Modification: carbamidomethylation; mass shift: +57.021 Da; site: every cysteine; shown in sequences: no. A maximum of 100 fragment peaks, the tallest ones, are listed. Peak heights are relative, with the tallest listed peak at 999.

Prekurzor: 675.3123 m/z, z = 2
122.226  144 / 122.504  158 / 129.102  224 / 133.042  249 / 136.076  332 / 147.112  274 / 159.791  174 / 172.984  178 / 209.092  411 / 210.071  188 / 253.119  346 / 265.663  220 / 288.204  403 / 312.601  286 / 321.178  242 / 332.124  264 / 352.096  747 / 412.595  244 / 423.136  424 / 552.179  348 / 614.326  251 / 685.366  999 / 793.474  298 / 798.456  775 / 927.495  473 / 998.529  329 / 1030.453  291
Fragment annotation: 129.102 (y1-H2O), 133.042 (imm(C(cam))), 136.076 (imm(Y)), 147.112 (y1), 321.178 (y3), 352.096 (b2), 423.136 (b3), 552.179 (b4), 614.326 (y6), 685.366 (y7), 798.456 (y8), 927.495 (y9), 998.529 (y10)
Candidate peptides:
1. [Formyl]-YCAEIAHGVSSK [90%]
Modifications: formylation on the N-terminus; Residues whose order the peaks leave open: Y1-C2, H7-V9

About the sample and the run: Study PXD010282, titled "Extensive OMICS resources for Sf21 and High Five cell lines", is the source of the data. Organisms in this study: Spodoptera frugiperda and Trichoplusia ni. The sample: strain: High Five; material: cells; extract: tryptic peptides, high pH reversed-phase prefractionated; method: MaxQuant Andromeda peak list, HCD FTMS. Digestion of the proteins employed trypsin. Fragments with a clear isotope pattern were recalculated as singly charged ions.